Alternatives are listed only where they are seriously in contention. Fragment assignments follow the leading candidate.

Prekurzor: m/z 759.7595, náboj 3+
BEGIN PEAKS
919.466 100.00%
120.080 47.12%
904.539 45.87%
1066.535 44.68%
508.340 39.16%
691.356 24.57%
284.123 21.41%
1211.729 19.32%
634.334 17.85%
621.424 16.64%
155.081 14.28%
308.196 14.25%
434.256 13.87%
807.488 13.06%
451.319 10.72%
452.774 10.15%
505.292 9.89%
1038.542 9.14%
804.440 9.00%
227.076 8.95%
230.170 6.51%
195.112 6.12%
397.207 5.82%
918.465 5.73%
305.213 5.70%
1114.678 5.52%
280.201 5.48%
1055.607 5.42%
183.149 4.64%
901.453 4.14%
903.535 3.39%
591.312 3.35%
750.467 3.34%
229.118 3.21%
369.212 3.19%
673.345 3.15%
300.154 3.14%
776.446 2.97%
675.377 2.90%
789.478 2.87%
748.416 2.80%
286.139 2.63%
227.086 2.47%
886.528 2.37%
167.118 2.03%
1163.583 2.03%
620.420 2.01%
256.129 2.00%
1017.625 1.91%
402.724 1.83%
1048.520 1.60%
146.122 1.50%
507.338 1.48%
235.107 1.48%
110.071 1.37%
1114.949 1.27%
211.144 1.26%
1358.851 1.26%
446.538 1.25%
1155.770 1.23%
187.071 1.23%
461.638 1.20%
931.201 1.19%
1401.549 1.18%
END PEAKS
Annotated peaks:
- b6, 919.466
- immonium F, 120.080
- y6, 904.539
- b7, 1066.535
- y2, 508.340
- b4, 691.356
- int PGE, 284.123
- y9, 1211.729
- b3, 634.334
- y3, 621.424
- int PG, 155.081
- int PPL, 308.196
- b1, 434.256
- y5, 807.488
- y1, 451.319
- y6²⁺, 452.774
- b2, 505.292
- a7, 1038.542
- b5, 804.440
- int PP, 195.112
- int LPGE, 397.207
- intact tag, 305.213
- y8, 1114.678
- int PL-CO, 183.149
- b6-H2O, 901.453
- int PPLPGE, 591.312
- y4, 750.467
- int LD, 229.118
- b4-H2O, 673.345
- int EGL, 300.154
- a5, 776.446
- y5-H2O, 789.478
- int GLD, 286.139
- y6-H2O, 886.528
- int PP-CO, 167.118
- b8, 1163.583
- y7, 1017.625
- b7-H2O, 1048.520
- int PL, 211.144
- int EG, 187.071
Matches:
1. [TMTpro]-EAEGLDFPPLPGELGK[TMTpro] [very strong]
PTMs: a TMTpro tag on the N-terminus and a TMTpro tag on K16
Backbone bonds with an ion: 15 of 15
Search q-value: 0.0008

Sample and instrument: The protease used was trypsin. Mass spectrometer used: Orbitrap Exploris 480. Multiply charged fragments may be listed at their singly charged m/z, since the data were charge-deconvoluted.